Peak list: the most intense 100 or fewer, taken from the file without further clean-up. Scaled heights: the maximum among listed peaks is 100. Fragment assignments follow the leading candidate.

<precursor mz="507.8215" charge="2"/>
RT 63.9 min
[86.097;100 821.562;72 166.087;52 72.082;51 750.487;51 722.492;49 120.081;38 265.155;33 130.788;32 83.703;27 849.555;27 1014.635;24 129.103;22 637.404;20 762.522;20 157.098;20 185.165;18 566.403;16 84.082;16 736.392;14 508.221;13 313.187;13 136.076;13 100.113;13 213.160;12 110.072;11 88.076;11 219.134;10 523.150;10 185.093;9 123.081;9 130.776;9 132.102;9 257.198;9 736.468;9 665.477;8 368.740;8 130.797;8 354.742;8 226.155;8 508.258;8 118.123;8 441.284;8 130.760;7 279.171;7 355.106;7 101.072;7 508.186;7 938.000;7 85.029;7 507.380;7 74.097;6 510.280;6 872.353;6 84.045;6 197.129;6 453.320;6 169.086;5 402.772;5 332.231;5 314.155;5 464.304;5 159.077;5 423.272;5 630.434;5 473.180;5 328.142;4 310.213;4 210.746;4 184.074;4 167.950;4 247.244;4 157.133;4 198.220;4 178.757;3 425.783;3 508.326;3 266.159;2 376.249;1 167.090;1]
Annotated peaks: 72.08 [immonium V]; 84.08 [immonium K-17]; 86.10 [immonium L/I]; 120.08 [immonium F]; 157.10 [a2]; 166.09 [y1]; 167.09 [y1 isotope]; 185.09 [b2]; 185.17 [int. VI-28]; 197.13 [int. PV]; 213.16 [int. VI]; 226.16 [int. PK]; 257.20 [int. KK]; 265.16 [y2]; 266.16 [y2 isotope]; 310.21 [int. PVI]; 313.19 [b3]; 423.27 [b4-18]; 441.28 [b4]; 453.32 [int. KKPV]; 464.30 [y8^2]; 637.40 [b6]; 722.49 [a7]; 750.49 [b7]; 821.56 [a8]; 849.56 [b8]; 1014.64 [parent]
Leading candidate: SPKKPVIVF (confident, 99%)
Formula: C50H83N11O11 | Mass error: +1.1 ppm | Intensity explained: 59% | Backbone bonds with an ion: 7 of 8 | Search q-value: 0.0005 | Protein: U5 small nuclear ribonucleoprotein 200 kDa helicase (SNRNP200, O75643) | Observed mass: 1013.628 Da

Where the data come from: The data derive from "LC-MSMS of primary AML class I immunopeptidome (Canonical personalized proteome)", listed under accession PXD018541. The sample under study is from Homo sapiens. Recorded for this sample: material: leukemic blasts; clinical group: acute myeloid leukemia; extract: MHC class I peptides. The experiment did not involve protease digestion of the sample. Data acquired on Q Exactive HF.